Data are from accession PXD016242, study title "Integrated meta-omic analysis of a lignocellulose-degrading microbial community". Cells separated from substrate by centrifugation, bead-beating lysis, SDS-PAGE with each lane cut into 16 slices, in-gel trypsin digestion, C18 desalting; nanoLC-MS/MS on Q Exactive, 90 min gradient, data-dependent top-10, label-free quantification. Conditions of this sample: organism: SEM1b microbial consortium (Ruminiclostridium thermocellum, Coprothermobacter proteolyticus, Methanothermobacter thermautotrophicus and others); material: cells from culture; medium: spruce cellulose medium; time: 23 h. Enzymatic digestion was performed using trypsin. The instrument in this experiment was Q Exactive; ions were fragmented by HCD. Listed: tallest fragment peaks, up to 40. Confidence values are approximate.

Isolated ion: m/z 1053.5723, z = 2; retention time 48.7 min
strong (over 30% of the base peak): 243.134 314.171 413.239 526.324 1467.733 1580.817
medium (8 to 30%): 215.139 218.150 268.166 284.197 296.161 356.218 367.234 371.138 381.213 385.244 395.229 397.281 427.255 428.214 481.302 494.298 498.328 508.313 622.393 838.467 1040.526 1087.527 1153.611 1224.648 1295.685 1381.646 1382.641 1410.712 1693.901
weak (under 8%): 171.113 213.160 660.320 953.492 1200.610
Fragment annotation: 218.150 (y2), 381.213 (y3), 494.298 (y4), 622.393 (y5), 838.467 (y7), 953.492 (y8), 1040.526 (y9), 1153.611 (y10), 1224.648 (y11), 1295.685 (y12), 1410.712 (y13), 1467.733 (y14), 1580.817 (y15), 1693.901 (y16), 243.134 (b2), 314.171 (b3), 413.239 (b4), 526.324 (b5), 296.161 (b3-H2O), 395.229 (b4-H2O), 508.313 (b5-H2O), 215.139 (a2), 385.244 (a4), 498.328 (a5), 171.113 (internal AV), 213.160 (internal VI), 284.197 (internal LAV), 397.281 (internal LAVI)
Leading candidate: ELAVILGDAALSDTDKLYAK
How sure: 0.99
Mods: none
Elemental formula: C94H156N22O32
Calculated monoisotopic mass: 2105.1256 Da
Error: +2.1 ppm
Backbone bonds with an ion: 16 of 19
Protein: V-type ATP synthase beta chain (atpB, A3DHP1)
Residues: 384-403
Organism: Acetivibrio thermocellus
Neutral mass: 2105.130 Da
Order not shown by the fragments: E1-L2, T14-D15, A19-K20